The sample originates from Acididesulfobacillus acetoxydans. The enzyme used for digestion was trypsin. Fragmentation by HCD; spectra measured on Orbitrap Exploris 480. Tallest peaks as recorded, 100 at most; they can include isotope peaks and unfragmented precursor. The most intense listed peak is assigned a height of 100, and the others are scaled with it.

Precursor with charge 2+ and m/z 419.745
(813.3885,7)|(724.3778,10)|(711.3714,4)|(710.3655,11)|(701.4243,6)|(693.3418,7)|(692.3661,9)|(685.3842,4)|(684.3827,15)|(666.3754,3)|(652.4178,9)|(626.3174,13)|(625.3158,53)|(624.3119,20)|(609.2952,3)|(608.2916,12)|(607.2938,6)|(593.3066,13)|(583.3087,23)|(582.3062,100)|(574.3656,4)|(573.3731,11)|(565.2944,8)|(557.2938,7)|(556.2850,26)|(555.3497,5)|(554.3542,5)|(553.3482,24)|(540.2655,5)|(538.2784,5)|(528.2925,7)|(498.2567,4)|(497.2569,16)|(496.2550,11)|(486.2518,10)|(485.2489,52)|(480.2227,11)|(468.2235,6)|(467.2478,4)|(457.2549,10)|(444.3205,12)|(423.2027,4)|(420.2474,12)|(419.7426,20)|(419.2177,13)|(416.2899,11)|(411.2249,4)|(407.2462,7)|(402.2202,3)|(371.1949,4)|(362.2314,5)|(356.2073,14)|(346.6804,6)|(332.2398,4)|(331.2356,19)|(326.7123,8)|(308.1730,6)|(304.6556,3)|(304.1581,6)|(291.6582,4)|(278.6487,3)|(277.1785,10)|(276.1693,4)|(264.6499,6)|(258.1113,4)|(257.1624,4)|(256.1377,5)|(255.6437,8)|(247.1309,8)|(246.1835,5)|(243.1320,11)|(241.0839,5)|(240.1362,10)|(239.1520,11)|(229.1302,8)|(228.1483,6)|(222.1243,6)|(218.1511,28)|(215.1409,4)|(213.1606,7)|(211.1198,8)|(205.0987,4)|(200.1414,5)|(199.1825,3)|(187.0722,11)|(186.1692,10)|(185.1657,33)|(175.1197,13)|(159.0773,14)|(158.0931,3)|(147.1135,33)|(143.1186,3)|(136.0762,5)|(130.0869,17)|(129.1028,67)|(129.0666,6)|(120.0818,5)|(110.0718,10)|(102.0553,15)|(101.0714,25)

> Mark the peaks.
- y1 +K, 147.11
- y2 +V, 246.18
- y4 +GI, 416.29
- y5 +H, 553.35
- y5++, 277.18
- y6 +V, 652.42
- y6++, 326.71
- y7++ +A, 362.23
- b2 +DA, 187.07
- b4 +VH, 423.20
- b5 +G, 480.22
- b6 +I, 593.31
- y1-H2O, 129.10
- y1-NH3, 130.09
- a2, 159.08
- parent++, 419.74
- imm H, 110.07
- parent++ isotope, 420.25
- y5 isotope, 554.35

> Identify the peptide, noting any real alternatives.
DAVHGIVK (very high)
Likely co-fragmented peptide: ARQEAQEIIAK (3+), giving y2 218.15, b2 228.15, y3 331.24, b3 356.21, y4 444.32, b4 485.25, b5 556.29, y6 701.42, b7 813.39